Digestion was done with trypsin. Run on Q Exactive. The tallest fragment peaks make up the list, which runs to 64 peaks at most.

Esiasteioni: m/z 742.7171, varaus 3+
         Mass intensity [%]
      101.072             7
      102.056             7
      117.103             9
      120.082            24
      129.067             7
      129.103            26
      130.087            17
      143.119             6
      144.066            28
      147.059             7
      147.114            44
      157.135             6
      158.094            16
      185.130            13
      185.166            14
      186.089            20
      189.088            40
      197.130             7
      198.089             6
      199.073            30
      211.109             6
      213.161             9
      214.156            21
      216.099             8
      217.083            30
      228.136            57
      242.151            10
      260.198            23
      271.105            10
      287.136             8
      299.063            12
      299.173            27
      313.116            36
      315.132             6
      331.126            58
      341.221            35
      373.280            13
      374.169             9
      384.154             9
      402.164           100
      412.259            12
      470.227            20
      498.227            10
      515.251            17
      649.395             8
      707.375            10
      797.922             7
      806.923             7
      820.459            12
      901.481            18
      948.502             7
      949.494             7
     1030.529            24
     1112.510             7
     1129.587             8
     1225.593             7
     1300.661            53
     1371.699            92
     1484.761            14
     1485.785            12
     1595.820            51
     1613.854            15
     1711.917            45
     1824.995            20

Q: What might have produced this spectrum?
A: DTNALVQIAGNVEHDFELLK (confidence 99%)

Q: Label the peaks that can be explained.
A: y1 +K at 147.114, y2 +L at 260.198, y3 +L at 373.280, y5 +FE at 649.395, y7 +HD at 901.481, y8 +E at 1030.529, y9 +V at 1129.587, y11 +GN at 1300.661, y12 +A at 1371.699, y14^2+ +QI at 806.923, y15 +V at 1711.917, y16 +L at 1824.995, b2 +DT at 217.083, b3 +N at 331.126, b4 +A at 402.164, b5 +L at 515.251, y1-H2O at 129.103, y1-NH3 at 130.087, y14-NH3 at 1595.820, y14-H2O^2+ at 797.922, b2-H2O at 199.073, b3-H2O at 313.116, b4-H2O at 384.154, b5-NH3 at 498.227, a2 at 189.088, a4 at 374.169, internal AG at 129.067, internal AL-CO at 157.135, internal NA-CO at 158.094, internal AL at 185.130, internal LV-CO at 185.166, internal NA at 186.089, internal TN-H2O at 198.089, internal LV at 213.161, internal QI-CO at 214.156, internal TN at 216.099, internal VQ at 228.136, internal QI at 242.151, internal TNA at 287.136, internal NAL at 299.173, internal LVQ at 341.221, internal ALVQ at 412.259, imm Q at 101.072, imm E at 102.056, imm F at 120.082

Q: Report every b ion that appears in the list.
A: b2, b3, b4 and b5.

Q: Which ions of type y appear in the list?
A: y1, y2, y3, y5, y7, y8, y9, y11, y12, y14, y15 and y16.